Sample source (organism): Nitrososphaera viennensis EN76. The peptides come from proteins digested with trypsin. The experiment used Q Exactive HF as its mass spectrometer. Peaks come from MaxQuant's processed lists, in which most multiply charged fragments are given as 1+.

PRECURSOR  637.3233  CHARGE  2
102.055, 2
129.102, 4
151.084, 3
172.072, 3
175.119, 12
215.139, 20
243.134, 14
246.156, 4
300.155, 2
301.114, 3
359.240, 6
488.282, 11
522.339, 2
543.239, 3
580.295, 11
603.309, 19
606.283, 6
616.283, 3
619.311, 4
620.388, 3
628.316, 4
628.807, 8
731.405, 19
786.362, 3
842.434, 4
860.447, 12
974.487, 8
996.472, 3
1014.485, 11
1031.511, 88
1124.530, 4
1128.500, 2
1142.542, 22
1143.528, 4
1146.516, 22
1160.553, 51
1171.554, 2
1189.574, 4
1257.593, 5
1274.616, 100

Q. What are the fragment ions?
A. 175.119 = y1+ +R, 246.156 = y2+ +A, 359.240 = y3+ +L, 488.282 = y4+ +E, 603.309 = y5+ +D, 731.405 = y6+ +K, 860.447 = y7+ +E, 974.487 = y8+ +N, 1031.511 = y9+ +G, 1160.553 = y10+ +E, 243.134 = b2+ +IE, 300.155 = b3+ +G, 543.239 = b5+ +NE, 786.362 = b7+ +KD, 842.434 = y7-H2O+, 1014.485 = y9-NH3+, 1142.542 = y10-H2O+, 1143.528 = y10-NH3+, 215.139 = a2+, 628.316 = prec-H2O++, 628.807 = prec-NH3++, 172.072 = GN internal, 301.114 = EGN internal, 102.055 = E immonium

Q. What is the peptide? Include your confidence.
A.
- IEGNEKDELAR - secure, 99%

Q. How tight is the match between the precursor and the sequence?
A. The calculated m/z comes out at 637.3228, for an error of +0.8 ppm.

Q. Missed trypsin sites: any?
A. 1, namely after K6.

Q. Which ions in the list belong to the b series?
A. b2, b3, b5 and b7.